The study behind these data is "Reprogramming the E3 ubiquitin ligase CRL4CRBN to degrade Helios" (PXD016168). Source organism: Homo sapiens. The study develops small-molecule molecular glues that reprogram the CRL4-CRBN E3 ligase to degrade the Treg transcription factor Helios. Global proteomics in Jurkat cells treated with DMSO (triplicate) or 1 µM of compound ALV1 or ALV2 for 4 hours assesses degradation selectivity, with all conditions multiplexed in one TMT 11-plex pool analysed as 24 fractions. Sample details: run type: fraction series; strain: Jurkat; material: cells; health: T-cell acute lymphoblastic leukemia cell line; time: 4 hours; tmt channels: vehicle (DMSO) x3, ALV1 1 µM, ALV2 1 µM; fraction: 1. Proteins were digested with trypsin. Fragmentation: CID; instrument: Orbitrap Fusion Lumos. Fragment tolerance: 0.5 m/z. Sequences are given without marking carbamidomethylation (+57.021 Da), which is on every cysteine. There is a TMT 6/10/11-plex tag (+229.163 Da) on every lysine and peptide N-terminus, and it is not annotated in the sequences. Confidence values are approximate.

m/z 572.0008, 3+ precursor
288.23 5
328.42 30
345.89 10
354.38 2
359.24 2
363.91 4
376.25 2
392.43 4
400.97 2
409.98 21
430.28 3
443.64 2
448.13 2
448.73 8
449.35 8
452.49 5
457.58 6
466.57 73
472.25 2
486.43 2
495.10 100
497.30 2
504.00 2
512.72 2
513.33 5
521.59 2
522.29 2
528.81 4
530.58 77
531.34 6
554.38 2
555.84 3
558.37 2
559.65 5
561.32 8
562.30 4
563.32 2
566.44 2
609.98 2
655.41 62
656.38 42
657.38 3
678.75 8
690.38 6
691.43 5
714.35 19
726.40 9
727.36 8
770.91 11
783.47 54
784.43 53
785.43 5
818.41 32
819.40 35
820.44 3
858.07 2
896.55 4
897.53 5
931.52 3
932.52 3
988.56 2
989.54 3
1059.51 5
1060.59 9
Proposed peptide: AFLEQIGAPQAALR
Certainty: 99%
Mods: only the fixed ones
Molecular formula: C75[13C]4H129N20[15N]O21
Monoisotopic mass: 1712.9776 Da
Precursor mass error: +1.7 ppm
Matched intensity: 59%
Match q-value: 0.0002
Protein: tRNA wybutosine-synthesizing protein 4 (LCMT2, O60294)
Protein's organism: Homo sapiens
Order not fixed by the main ion series: A1-L3, Q10-A11
Annotated peaks:
y2	288.23
y3	359.24
y5	558.37
y6	655.41
y6²⁺	328.42
y7	726.40
y7²⁺	363.91
y8	783.47
y8²⁺	392.43
y9	896.55
y9²⁺	448.73
b3	561.32
b4	690.38
b4²⁺	345.89
b5	818.41
b5²⁺	409.98
b6	931.52
b7	988.56
b7²⁺	495.10
b8	1059.51
b8²⁺	530.58
b12²⁺	714.35
b13²⁺	770.91
b3 M+1	562.30